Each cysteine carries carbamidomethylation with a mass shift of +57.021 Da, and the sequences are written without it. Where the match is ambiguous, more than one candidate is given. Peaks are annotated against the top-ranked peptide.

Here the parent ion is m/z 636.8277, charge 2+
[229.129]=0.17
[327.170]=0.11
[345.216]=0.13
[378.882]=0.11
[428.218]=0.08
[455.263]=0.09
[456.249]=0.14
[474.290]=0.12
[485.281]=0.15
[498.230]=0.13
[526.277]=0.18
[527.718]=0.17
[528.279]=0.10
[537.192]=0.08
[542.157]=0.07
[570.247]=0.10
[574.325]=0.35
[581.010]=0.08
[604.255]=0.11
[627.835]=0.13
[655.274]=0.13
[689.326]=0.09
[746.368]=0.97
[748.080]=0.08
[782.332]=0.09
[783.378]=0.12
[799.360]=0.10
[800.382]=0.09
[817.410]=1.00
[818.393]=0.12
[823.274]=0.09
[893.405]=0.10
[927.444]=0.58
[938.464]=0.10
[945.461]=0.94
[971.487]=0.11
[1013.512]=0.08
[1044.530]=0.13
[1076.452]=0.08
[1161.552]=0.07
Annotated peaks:
ion	m/z
y8	817.410
y7	746.368
y9	945.461
y9-H2O	927.444
y5	574.325
b4	456.249
y10	1044.530
internal PTQ	327.170
y4-H2O	455.263
b8	800.382
internal TPTQ	428.218
Potential peptides:
  LDVQAGDTPTQK, very strong, 99%
Mods: none
Precursor error: +4.0 ppm
Matched intensity: 58%
Bond coverage: 6 of 11

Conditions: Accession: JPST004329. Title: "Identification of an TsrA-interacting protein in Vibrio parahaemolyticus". The sample: organism: Vibrio parahaemolyticus; strain: RIMD2210633. Enzyme used for proteolysis: trypsin.